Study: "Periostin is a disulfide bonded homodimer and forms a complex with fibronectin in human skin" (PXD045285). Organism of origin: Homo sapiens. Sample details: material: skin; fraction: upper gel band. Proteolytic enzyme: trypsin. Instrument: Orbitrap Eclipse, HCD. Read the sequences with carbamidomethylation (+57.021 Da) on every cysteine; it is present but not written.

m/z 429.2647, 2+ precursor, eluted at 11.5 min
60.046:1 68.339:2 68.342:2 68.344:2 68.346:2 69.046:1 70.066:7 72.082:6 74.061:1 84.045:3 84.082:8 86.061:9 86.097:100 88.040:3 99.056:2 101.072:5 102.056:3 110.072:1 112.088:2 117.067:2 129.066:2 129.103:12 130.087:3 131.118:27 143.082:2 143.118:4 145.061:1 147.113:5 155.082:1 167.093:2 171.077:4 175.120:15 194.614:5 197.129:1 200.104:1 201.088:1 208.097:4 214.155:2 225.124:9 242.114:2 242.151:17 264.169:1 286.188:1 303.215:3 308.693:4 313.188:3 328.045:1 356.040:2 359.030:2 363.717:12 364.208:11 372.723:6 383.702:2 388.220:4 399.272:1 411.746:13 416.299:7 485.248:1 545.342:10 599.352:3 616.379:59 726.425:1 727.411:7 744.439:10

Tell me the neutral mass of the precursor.
856.515 Da, obtained as 2 × (m/z − 1.00728).

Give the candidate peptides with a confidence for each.
* LQAEIKR, probability 99%

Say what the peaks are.
175.120 (y1), 303.215 (y2), 416.299 (y3), 545.342 (y4), 616.379 (y5), 308.693 (y5^2), 744.439 (y6), 372.723 (y6^2), 242.151 (b2), 313.188 (b3), 286.188 (y2-NH3), 399.272 (y3-NH3), 264.169 (y4-H2O^2), 599.352 (y5-NH3), 726.425 (y6-H2O), 727.411 (y6-NH3), 363.717 (y6-H2O^2), 364.208 (y6-NH3^2), 225.124 (b2-NH3), 214.155 (a2), 200.104 (int(QA)), 201.088 (int(AE)), 84.045 (imm. E-H2O), 84.082 (imm. K-NH3), 86.097 (imm. L/I), 101.072 (imm. Q), 102.056 (imm. E), 112.088 (imm. R-NH3)

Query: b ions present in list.
b2 and b3.